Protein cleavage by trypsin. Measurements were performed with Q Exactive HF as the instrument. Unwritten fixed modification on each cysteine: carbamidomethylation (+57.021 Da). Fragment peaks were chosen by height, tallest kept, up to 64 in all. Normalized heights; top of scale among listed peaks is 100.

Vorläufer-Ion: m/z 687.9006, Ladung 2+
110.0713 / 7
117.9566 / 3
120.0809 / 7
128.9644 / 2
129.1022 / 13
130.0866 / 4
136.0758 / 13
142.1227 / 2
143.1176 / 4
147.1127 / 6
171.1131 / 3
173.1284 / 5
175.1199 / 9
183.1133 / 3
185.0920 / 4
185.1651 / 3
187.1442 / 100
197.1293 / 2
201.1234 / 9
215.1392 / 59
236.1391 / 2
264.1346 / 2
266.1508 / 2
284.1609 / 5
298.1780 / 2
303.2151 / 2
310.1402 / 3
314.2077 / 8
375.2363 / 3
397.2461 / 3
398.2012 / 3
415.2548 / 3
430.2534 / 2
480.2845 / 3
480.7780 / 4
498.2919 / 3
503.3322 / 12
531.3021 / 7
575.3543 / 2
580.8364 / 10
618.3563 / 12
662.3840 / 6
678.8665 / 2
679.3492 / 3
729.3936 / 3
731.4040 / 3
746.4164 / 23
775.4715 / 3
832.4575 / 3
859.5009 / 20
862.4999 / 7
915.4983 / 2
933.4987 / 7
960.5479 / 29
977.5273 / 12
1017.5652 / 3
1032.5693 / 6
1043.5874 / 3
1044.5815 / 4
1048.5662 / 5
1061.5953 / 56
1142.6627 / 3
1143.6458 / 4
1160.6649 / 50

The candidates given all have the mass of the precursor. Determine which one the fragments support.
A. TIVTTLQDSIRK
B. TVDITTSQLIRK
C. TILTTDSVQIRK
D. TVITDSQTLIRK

Final answer: A, TIVTTLQDSIRK.

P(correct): 0.99
Fragment annotation:
| m/z | ion |
|---|---|
| 129.10 | y1-H2O |
| 130.09 | y1-NH3 |
| 147.11 | y1 |
| 173.13 | int(VT-CO) |
| 183.11 | int(VT-H2O) |
| 187.14 | a2 |
| 197.13 | b2-H2O |
| 201.12 | int(VT) |
| 215.14 | b2 |
| 303.22 | y2 |
| 314.21 | b3 |
| 397.25 | b4-H2O |
| 415.25 | b4 |
| 430.25 | y7²⁺ |
| 480.78 | y8²⁺ |
| 498.29 | b5-H2O |
| 503.33 | y4 |
| 531.30 | y9²⁺ |
| 580.84 | y10²⁺ |
| 618.36 | y5 |
| 729.39 | y6-NH3 |
| 746.42 | y6 |
| 859.50 | y7 |
| 960.55 | y8 |
| 1043.59 | y9-H2O |
| 1044.58 | y9-H2O isotope |
| 1061.60 | y9 |
| 1142.66 | y10-H2O |
| 1143.65 | y10-NH3 |
| 1160.66 | y10 |